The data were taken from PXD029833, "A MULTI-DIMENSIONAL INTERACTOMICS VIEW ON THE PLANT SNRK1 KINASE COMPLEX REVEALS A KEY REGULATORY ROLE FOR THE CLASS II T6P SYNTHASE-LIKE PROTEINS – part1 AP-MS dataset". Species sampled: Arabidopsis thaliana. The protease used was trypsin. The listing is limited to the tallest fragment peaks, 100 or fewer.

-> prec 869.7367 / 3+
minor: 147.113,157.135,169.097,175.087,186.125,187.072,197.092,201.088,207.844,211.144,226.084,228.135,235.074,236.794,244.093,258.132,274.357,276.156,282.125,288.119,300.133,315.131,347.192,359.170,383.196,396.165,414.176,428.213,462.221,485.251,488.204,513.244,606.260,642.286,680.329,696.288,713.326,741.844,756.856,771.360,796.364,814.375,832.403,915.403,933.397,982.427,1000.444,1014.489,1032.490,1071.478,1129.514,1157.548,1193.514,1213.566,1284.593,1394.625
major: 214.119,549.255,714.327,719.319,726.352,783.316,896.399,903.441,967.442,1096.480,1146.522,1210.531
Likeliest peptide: VNPW(+15.99)NVEATGEALNEALSM(+15.99)SDAEK (confidence 70%); else VNP(+15.99)WNVEATGEALNEALSM(+15.99)SDAEK (confidence 5%)
Positional isomers that this scan does not fully resolve.
Neutral mass: 2606.188 Da
Identified fragments (first sequence):
147.113	y1
186.125	a2
187.072	internal GE
197.092	b2-NH3
201.088	internal EA
214.119	b2
226.084	internal NE-H2O
228.135	internal LN
235.074	internal SM(+15.99)
244.093	internal NE
276.156	y2
288.119	internal TGE
300.133	internal PW(+15.99)
315.131	internal NEA
347.192	y3
414.176	internal NPW(+15.99)
428.213	internal EALN
462.221	y4
485.251	a4
513.244	b4
549.255	y5
642.286	internal PW(+15.99)NVE
696.288	y6
713.326	internal PW(+15.99)NVEA
719.319	y7-CH4SO
726.352	b6
783.316	y7
832.403	y8-CH4SO
896.399	y8
903.441	y9-CH4SO
967.442	y9
982.427	y19-NH3²⁺
1032.490	y10-CH4SO
1096.480	y10
1146.522	y11-CH4SO
1193.514	y11-NH3
1210.531	y11
1213.566	b11
1284.593	b12
1394.625	y13